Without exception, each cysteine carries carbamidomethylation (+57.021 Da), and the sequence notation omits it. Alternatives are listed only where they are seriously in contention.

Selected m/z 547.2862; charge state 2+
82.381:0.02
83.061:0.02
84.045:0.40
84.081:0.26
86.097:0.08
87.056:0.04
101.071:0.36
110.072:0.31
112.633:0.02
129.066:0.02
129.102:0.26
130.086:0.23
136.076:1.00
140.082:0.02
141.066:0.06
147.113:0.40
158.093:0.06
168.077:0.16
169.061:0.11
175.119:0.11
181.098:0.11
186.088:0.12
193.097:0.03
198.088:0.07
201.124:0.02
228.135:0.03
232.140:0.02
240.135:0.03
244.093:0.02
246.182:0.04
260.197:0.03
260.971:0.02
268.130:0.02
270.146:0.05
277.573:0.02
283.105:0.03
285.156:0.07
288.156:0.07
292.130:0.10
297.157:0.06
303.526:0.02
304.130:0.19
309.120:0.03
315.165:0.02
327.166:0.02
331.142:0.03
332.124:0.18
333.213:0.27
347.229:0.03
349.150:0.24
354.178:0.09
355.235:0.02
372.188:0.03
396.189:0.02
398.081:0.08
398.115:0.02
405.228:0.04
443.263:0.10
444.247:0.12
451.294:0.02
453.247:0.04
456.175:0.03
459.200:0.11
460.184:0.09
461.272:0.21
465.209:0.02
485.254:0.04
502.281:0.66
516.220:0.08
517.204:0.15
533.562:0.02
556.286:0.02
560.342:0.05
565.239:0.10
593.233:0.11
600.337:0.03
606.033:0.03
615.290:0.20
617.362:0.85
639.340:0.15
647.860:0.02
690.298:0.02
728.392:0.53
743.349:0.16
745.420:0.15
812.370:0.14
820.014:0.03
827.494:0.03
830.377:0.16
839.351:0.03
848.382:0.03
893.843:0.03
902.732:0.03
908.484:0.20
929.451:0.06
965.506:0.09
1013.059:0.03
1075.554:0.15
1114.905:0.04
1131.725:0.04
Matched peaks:
84.045 → immonium Q-NH3
84.081 → immonium K-NH3
101.071 → a1
129.102 → y1-H2O
130.086 → y1-NH3
136.076 → immonium Y
147.113 → y1
158.093 → a2
168.077 → b2-H2O
169.061 → b2-NH3
186.088 → b2
228.135 → internal-VQ
246.182 → y2
285.156 → internal-QGV
292.130 → internal-YQ
297.157 → internal-VQS-H2O
315.165 → internal-VQS
331.142 → b3-H2O
332.124 → b3-NH3
333.213 → y3
349.150 → b3
372.188 → internal-GVQS
443.263 → y4-H2O
444.247 → y4-NH3
459.200 → b4-H2O
460.184 → b4-NH3
461.272 → y4
516.220 → b5-H2O
517.204 → b5-NH3
560.342 → y5
600.337 → y6-NH3
615.290 → b6-H2O
617.362 → y6
728.392 → y7-NH3
743.349 → b7-H2O
745.420 → y7
830.377 → b8-H2O
848.382 → b8
908.484 → y8
929.451 → b9-H2O
965.506 → y9
Shortlist:
1. QGYQGVQSVK	high, 99%
Molecular formula: C47H76N14O16
Mass error: +1.3 ppm
Matched intensity: 68%
Backbone bonds with an ion: 9 of 9
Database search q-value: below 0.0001
Protein match: Calcium-transporting ATPase (SMA1, Q27779)
Location: 133-142
Precursor neutral mass: 1092.558 Da
Order taken from the database: none

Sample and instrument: Sampled organism(s): Schistosoma mansoni. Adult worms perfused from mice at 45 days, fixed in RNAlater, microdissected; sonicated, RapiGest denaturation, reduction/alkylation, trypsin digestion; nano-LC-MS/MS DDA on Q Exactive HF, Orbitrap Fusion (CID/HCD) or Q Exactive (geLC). Sample details: material: esophageal fragment; time: adult, 45 days after mouse infection. The proteins were cleaved with trypsin.